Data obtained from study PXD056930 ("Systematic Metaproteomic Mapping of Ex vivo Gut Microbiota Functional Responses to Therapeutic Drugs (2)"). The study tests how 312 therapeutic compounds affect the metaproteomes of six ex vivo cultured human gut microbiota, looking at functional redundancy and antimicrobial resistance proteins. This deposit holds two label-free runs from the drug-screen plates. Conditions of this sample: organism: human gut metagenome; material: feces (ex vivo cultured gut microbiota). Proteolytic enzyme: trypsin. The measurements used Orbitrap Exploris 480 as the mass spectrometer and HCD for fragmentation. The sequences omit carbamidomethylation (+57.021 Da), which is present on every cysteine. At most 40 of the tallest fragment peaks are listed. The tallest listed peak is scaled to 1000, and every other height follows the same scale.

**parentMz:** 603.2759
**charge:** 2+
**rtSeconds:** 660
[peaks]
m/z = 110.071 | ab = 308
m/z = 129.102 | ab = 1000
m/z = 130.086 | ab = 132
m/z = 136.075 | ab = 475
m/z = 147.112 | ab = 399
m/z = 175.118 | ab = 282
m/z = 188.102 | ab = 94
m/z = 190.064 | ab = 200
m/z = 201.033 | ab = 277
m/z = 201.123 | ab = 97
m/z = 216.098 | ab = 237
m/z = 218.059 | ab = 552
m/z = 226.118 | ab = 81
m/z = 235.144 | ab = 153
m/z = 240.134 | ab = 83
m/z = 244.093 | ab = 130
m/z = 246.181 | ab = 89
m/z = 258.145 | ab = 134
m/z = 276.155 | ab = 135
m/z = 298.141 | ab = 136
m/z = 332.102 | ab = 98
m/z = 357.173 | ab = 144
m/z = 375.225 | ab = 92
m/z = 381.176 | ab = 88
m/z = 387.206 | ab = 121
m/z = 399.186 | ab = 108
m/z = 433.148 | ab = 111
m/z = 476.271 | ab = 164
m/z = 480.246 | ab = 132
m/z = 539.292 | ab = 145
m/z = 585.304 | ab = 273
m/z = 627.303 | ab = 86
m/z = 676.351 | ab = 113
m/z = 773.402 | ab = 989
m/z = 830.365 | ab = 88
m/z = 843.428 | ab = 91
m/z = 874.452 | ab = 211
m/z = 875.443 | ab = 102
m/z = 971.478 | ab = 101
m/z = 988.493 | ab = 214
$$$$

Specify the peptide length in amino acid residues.
Length: 11 residues.

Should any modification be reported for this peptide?
No, none to report.

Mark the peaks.
y(1)-H2O 129.10 | y(1)-NH3 130.09 | y(1) 147.11 | int NT-CO 188.10 | a(2) 190.06 | int TV 201.12 | int NT 216.10 | b(2) 218.06 | y(2)-H2O 258.15 | y(2) 276.16 | int PAE 298.14 | b(3) 332.10 | y(3) 375.23 | y(7)++ 387.21 | int TPAE 399.19 | b(4) 433.15 | y(4) 476.27 | y(6) 676.35 | y(7) 773.40 | y(8) 874.45 | y(9) 988.49

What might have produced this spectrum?
GCNTPAETVEK
Confidence: 0.99

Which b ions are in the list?
b2, b3 and b4.

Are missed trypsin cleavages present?
The peptide contains none.